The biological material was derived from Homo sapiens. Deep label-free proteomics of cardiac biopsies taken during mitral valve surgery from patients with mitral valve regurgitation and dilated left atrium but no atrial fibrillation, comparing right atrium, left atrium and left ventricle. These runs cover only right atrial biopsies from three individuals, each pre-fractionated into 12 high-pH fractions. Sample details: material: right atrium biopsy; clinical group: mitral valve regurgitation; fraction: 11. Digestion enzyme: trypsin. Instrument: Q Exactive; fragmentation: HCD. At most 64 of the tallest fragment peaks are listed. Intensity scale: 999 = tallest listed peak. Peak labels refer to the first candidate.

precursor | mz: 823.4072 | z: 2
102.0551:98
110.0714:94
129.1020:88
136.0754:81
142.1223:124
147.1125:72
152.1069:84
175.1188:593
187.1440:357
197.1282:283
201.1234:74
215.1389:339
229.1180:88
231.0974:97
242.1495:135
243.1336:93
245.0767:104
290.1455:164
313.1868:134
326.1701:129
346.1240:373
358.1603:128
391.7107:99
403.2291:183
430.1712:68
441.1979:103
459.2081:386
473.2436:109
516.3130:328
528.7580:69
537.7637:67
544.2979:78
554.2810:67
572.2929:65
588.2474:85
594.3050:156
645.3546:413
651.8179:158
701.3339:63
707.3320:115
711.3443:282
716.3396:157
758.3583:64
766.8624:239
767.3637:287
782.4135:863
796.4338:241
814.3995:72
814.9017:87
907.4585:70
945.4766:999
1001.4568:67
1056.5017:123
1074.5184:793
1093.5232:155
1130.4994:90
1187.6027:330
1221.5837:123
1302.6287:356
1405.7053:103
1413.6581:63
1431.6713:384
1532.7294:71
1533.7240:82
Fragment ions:
ion	m/z
y1	175.12
y2	290.15
y3	403.23
y4	516.31
y5	645.35
y6	782.41
y6^2+	391.71
y7	945.48
y7^2+	473.24
y8	1074.52
y8^2+	537.76
y9	1187.60
y9^2+	594.31
y10	1302.63
y10^2+	651.82
y11	1431.67
y11^2+	716.34
y12	1532.73
y12^2+	766.86
b2	215.14
b4	459.21
b5	572.29
b6	701.33
b8	1001.46
b9	1130.50
y8-H2O	1056.50
y8-H2O^2+	528.76
y11-H2O	1413.66
y11-H2O^2+	707.33
b2-H2O	197.13
b3-H2O	326.17
b4-H2O	441.20
b5-H2O	554.28
a2	187.14
a5	544.30
parent-H2O^2+	814.40
internal DL-CO	201.12
internal DL	229.12
internal TE	231.10
internal LE	243.13
internal ED	245.08
internal TED	346.12
internal EDL	358.16
internal EYH	430.17
immonium E	102.06
immonium H	110.07
immonium Y	136.08
y12^2+ isotope	767.36
parent-H2O^2+ isotope	814.90
y12 isotope	1533.72
Candidate: LTEDLEYHELLDR
Posterior probability: 0.99
Chemical formula: C72H112N18O26; Error: +0.2 ppm; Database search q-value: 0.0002; Taxon: Homo sapiens; Observed mass: 1644.800 Da; Order not fixed by the main ion series: none